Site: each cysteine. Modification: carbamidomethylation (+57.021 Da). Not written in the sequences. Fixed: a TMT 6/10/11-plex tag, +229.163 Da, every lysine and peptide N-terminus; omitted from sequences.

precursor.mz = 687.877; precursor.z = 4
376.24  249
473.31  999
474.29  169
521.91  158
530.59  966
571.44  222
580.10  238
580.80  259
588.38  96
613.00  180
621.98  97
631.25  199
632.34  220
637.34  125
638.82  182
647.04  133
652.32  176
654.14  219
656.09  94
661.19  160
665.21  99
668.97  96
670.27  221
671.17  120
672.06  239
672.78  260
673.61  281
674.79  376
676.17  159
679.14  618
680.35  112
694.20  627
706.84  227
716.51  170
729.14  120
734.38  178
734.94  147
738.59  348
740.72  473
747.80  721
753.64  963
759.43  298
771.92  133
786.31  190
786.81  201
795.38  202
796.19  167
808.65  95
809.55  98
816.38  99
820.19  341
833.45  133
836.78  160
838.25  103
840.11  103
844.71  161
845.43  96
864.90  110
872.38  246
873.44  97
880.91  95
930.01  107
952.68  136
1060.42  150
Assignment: LSSAQQTDVNLPYITADATGPK
Posterior probability: 90%
Explained intensity: 21%; Bonds covered: 9 of 21; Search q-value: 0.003; Protein: Chaperone protein DnaK (dnaK, P0A6Z0); Protein positions: 273-294
Marked peaks: 376.24: y1; 473.31: y2; 631.25: y4; 738.59: y12 2+; 795.38: y13 2+; 588.38: b4; 716.51: b5; 1060.42: b8; 694.20: b11 2+; 474.29: y2 iso1

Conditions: Sampled organism(s): Escherichia coli. Protease: trypsin. Run on Orbitrap Fusion, fragmented with CID. Fragments were measured at unit resolution, so match them within 0.5 m/z.